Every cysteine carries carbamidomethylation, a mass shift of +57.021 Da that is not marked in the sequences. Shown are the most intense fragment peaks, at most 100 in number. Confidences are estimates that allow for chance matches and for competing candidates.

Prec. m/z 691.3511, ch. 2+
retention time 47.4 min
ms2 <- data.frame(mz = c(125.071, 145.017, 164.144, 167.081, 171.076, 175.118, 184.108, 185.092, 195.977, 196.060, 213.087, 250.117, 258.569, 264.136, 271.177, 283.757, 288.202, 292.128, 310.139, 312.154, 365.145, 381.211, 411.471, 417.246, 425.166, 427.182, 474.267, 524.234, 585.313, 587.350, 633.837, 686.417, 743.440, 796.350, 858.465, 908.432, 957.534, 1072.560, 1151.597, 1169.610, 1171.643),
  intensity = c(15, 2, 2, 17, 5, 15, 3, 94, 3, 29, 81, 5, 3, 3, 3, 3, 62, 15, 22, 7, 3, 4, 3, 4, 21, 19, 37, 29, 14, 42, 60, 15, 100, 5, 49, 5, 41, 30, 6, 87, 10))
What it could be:
1. N[+0.9840]PPDVDGVIGEIR, probability 99%
Elemental formula: C59H96N16O22
Error: -0.6 ppm
Cleavages seen: 12 of 12
Protein's organism: Homo sapiens
Measured neutral mass: 1380.688 Da
Order taken from the database: none
Annotated peaks: 175.118 y_1, 185.092 a_2, 196.060 b_2-NH3, 213.087 b_2, 271.177 y_2-NH3, 288.202 y_2, 292.128 b_3-H2O, 310.139 b_3, 312.154 internal PDV, 417.246 y_3, 425.166 b_4, 427.182 internal PDVD, 474.267 y_4, 524.234 b_5, 585.313 y_11++, 587.350 y_5, 633.837 y_12++, 686.417 y_6, 743.440 y_7, 858.465 y_8, 908.432 b_9, 957.534 y_9, 1072.560 y_10, 1151.597 y_11-H2O, 1169.610 y_11

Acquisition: The material is from Homo sapiens. Digestion was done with trypsin. The data were collected using HCD fragmentation.